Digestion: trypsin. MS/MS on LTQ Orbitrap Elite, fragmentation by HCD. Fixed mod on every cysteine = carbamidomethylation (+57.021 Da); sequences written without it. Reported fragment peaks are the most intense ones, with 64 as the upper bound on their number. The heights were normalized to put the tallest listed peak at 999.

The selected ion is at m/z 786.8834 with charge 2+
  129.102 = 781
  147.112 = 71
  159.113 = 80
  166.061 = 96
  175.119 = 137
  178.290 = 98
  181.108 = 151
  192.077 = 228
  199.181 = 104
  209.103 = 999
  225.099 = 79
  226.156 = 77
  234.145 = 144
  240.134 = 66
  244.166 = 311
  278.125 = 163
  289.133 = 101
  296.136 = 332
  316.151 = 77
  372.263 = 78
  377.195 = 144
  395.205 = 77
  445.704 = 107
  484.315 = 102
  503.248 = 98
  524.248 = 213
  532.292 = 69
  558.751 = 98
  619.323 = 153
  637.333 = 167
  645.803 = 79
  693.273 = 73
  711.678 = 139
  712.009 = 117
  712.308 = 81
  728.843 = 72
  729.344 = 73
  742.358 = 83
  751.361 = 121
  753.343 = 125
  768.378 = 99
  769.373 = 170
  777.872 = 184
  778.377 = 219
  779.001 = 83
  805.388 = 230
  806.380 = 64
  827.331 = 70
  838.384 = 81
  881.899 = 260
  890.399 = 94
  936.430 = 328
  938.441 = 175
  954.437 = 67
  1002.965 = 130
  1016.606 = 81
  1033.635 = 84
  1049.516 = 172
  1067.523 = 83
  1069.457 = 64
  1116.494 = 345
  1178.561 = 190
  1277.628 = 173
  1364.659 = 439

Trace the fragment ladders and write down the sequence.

From precursor m/z 786.8834 and charge 2+, the neutral mass comes to 1571.752 Da.

Starting from water plus a proton (19.018), the y series reads from the C-terminus:
y1 147.112: +128.094 = K
y2 244.166: +97.054 = P
y3 372.263: +128.097 = K
y4 532.292: +160.029 = C(+57.02)
y5 619.323: +87.031 = S
y ion 805.388: +186.065 = a gap (could be W, or A + D, or E + G, in either order)
y ion 936.430: +131.042 = M
y ion 1049.516: +113.086 = L/I
y ion 1178.561: +129.045 = E
y ion 1277.628: +99.067 = V
y ion 1364.659: +87.031 = S
Final y -> MH+: 208.10 = a gap (could be A + H, in either order)

b series, N-terminal residue first, counted from a proton (1.007):
b2 209.103: +208.096 = a gap (could be A + H, in either order)
b3 296.136: +87.033 = S
b4 395.205: +99.069 = V
b5 524.248: +129.043 = E
b6 637.333: +113.085 = L/I
b7 768.378: +131.045 = M
b9 954.437: +186.059 = a gap (could be A + D, or E + G, in either order)

Combined: (208.096 Da)SVELM(186.059 Da)SCKPK. These steps give only the mass of each gap. Each L may be isoleucine.

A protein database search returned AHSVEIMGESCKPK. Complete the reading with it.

208.096: AH, 208.096 by calculation
186.059: GE, 186.064 by calculation
Calculated mass 1571.744 Da; observed 1571.752 Da.

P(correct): 0.90
Fragment ions: 209.103: b2 | 129.102: y1-H2O | 1364.659: y12 | 296.136: b3 | 936.430: y8 | 244.166: y2 | 805.388: y7 | 778.377: p-H2O^2 iso1 | 524.248: b5 | 1178.561: y10 | 777.872: p-H2O^2 | 1277.628: y11 | 1049.516: y9 | 637.333: b6 | 278.125: b3-H2O | 619.323: y5 | 181.108: a2 | 377.195: b4-H2O | 751.361: y13^2 | 289.133: internal CK | 768.378: b7 | 742.358: y13-H2O^2 | 225.099: internal HS | 372.263: y3 | 226.156: y2-H2O | 395.205: b4 | 316.151: internal SVE | 147.112: y1 | 532.292: y4 | 954.437: b9